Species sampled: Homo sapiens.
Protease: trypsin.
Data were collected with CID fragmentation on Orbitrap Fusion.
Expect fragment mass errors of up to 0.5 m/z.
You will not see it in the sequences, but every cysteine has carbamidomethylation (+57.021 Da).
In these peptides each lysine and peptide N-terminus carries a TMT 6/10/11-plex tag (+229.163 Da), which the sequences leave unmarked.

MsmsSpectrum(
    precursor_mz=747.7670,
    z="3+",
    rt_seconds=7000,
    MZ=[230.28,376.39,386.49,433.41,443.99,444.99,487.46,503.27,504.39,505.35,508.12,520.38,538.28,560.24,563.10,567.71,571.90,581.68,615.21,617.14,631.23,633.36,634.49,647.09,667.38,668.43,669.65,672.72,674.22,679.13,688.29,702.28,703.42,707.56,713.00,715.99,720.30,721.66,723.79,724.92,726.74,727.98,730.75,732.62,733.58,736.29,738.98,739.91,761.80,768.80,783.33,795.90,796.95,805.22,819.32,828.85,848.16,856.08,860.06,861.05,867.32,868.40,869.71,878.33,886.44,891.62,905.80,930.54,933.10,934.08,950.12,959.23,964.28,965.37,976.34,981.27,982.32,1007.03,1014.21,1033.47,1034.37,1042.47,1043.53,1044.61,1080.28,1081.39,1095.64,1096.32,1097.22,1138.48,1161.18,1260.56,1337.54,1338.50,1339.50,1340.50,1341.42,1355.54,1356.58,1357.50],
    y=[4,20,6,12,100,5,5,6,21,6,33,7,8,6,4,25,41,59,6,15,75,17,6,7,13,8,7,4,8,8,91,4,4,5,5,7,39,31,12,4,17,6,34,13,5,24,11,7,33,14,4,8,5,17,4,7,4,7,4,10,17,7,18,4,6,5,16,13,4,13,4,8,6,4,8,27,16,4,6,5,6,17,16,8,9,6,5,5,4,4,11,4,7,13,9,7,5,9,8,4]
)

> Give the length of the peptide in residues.
13 amino acid residues.

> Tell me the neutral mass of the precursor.
2240.279 Da. Working: subtract the proton mass 1.00728 from the m/z, then multiply by 3.

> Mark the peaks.
| m/z | ion |
|---|---|
| 443.99 | b4^2+ |
| 688.29 | b8^2+ |
| 631.23 | b7^2+ |
| 581.68 | b6^2+ |
| 720.30 | y4 |
| 508.12 | b5^2+ |
| 761.80 | b9^2+ |
| 981.27 | y6 |
| 736.29 | y10^2+ |
| 504.39 | y2 |
| 376.39 | y1 |
| 869.71 | b11^2+ |
| 805.22 | b10^2+ |
| 867.32 | y5 |
| 633.36 | y3 |
| 982.32 | y6 isotope |
| 1355.54 | y9 |
| 1356.58 | y9 isotope |
| 868.40 | y5 isotope |
| 505.35 | y2 isotope |
| 634.49 | y3 isotope |
| 886.44 | b4 |

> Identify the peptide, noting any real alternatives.
KALDQFVNFSEQK
ID confidence: 99%
Next best: nothing close

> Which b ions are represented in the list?
b4, b5, b6, b7, b8, b9, b10 and b11.